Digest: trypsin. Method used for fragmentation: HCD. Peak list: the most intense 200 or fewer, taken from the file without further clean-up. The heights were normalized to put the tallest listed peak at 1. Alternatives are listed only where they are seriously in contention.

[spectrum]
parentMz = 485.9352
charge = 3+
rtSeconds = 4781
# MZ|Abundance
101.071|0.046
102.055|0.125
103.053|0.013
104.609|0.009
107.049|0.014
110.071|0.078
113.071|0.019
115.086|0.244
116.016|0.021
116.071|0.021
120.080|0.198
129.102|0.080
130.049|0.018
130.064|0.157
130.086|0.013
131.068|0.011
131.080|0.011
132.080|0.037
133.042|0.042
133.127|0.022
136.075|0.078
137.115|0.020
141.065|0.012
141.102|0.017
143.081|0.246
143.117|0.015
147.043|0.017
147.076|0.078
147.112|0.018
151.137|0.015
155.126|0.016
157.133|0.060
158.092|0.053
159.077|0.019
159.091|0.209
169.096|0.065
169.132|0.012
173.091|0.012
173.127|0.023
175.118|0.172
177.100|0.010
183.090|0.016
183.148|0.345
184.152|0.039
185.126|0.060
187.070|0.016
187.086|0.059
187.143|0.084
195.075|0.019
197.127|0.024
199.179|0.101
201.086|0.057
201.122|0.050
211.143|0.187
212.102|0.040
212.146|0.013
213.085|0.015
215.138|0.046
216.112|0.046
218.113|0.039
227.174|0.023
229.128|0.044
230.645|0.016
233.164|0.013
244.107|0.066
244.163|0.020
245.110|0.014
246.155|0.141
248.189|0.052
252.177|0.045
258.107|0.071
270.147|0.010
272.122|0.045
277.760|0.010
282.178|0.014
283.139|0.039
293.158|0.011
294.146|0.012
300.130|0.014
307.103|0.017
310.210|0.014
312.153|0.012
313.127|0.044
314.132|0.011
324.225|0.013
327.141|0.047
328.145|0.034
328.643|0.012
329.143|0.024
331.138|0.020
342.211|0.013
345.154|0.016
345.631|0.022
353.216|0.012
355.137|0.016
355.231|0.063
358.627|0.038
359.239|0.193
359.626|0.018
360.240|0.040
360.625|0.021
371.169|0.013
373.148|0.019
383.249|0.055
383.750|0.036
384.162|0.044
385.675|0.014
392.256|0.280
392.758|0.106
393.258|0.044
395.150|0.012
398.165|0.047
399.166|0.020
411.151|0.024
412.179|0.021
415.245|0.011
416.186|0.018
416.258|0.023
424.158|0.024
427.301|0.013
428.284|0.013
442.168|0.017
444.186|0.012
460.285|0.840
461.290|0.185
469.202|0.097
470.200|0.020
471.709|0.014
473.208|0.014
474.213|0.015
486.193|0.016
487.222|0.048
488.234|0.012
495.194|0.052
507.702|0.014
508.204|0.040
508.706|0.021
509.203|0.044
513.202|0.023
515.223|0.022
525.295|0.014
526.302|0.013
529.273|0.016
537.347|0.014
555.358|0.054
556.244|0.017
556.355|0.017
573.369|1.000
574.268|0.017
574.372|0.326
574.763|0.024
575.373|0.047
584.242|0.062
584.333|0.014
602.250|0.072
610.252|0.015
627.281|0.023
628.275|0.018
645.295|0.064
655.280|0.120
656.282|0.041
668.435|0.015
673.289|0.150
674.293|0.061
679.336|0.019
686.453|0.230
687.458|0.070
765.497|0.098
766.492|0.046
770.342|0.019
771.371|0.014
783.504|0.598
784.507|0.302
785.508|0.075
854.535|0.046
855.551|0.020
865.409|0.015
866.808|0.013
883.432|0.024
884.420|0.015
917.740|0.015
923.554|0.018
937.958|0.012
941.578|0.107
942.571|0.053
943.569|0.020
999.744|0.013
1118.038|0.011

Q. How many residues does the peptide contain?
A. 14 amino acid residues.

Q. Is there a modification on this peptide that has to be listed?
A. No, none.

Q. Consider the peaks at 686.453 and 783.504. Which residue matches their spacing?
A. Gap 97.051: proline (P), residue mass 97.053.

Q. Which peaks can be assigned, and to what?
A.
m/z 175.118: y1 +R
m/z 246.155: y2 +A
m/z 359.239: y3 +L
m/z 460.285: y4 +T
m/z 230.645: y4²⁺
m/z 573.369: y5 +L
m/z 686.453: y6 +I
m/z 783.504: y7 +P
m/z 392.256: y7²⁺
m/z 854.535: y8 +A
m/z 941.578: y9 +S
m/z 143.081: b2 +AA
m/z 272.122: b3 +E
m/z 329.143: b4 +G
m/z 515.223: b5 +W
m/z 602.250: b6 +S
m/z 673.289: b7 +A
m/z 770.342: b8 +P
m/z 883.432: b9 +I
m/z 158.092: y1-NH3
m/z 229.128: y2-NH3
m/z 342.211: y3-NH3
m/z 555.358: y5-H2O
m/z 668.435: y6-H2O
m/z 765.497: y7-H2O
m/z 383.249: y7-H2O²⁺
m/z 923.554: y9-H2O
m/z 584.242: b6-H2O
m/z 655.280: b7-H2O
m/z 865.409: b9-H2O
m/z 115.086: a2
m/z 645.295: a7
m/z 131.080: int SA-CO
m/z 141.065: int SA-H2O
m/z 141.102: int AP-CO
m/z 157.133: int LA-CO
m/z 159.077: int SA
m/z 169.096: int AP
m/z 173.091: int AE-CO
m/z 183.148: int PI-CO
m/z 185.126: int LA
m/z 187.070: int EG
m/z 187.143: int LT-CO
m/z 197.127: int LT-H2O
m/z 199.179: int IL-CO
m/z 201.086: int AE
m/z 211.143: int PI
m/z 215.138: int LT
m/z 216.112: int GW-CO
m/z 227.174: int IL
m/z 244.107: int GW
m/z 258.107: int AEG
m/z 282.178: int API
m/z 313.127: int GWS-H2O
m/z 324.225: int PIL
m/z 327.141: int WSA-H2O
m/z 331.138: int GWS
m/z 345.154: int WSA
m/z 355.137: int EGW-H2O
m/z 373.148: int EGW
m/z 444.186: int AEGW
m/z 102.055: Imm-E
m/z 159.091: Imm-W
m/z 184.152: int PI-CO 13C
m/z 212.146: int PI 13C
m/z 245.110: int GW 13C
m/z 314.132: int GWS-H2O 13C
m/z 360.240: y3 13C
m/z 383.750: y7-H2O²⁺ 13C
m/z 392.758: y7²⁺ 13C
m/z 393.258: y7²⁺ 13C2
m/z 461.290: y4 13C
m/z 574.372: y5 13C
m/z 575.373: y5 13C2
m/z 656.282: b7-H2O 13C
m/z 674.293: b7 13C
m/z 687.458: y6 13C
m/z 784.507: y7 13C
m/z 785.508: y7 13C2

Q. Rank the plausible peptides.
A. AAEGWSAPILTLAR
Certainty: secure

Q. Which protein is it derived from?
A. RUN and FYVE domain-containing protein 1 (RUFY1, Q96T51), residues 58 to 71.

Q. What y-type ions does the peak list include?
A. y1, y2, y3, y4, y5, y6, y7, y8 and y9.

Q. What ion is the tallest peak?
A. For m/z 573.369, the assignment is y5: the last 5 residues (LTLAR), charge 1+.